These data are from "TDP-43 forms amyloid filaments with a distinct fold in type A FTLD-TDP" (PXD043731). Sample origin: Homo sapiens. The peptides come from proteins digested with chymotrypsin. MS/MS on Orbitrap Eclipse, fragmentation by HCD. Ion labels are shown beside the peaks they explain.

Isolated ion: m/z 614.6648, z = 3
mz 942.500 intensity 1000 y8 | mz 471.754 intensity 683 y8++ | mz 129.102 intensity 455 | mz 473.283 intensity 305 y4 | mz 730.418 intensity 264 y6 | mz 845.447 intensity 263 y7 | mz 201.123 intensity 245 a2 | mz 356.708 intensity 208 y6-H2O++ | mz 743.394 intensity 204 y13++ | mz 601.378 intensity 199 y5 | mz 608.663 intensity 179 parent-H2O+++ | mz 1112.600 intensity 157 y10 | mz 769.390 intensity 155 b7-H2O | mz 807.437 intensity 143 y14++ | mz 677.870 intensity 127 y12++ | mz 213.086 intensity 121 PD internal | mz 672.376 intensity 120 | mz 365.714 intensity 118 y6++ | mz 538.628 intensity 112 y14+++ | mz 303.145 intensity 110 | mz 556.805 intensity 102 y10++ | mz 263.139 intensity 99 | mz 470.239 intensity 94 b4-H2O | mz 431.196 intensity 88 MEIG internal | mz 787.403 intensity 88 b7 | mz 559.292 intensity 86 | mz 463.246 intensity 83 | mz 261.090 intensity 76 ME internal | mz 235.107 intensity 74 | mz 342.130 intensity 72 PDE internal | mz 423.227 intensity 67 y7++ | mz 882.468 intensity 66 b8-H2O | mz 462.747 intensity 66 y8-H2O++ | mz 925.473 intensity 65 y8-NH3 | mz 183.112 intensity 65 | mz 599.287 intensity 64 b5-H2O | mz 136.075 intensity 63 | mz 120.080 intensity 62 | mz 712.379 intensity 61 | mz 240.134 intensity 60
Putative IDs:
#1 EVKMEIGLPDEKGRLQ (almost certain)
Precursor mass error: +0.5 ppm
Share of listed intensity explained: 80%
From protein: Vesicle-fusing ATPase (NSF, P46459)
Location: 390-405
Specificity: one end was not made by the enzyme
Residues the ladder does not order: E1-V2, E5-I6, G13-Q16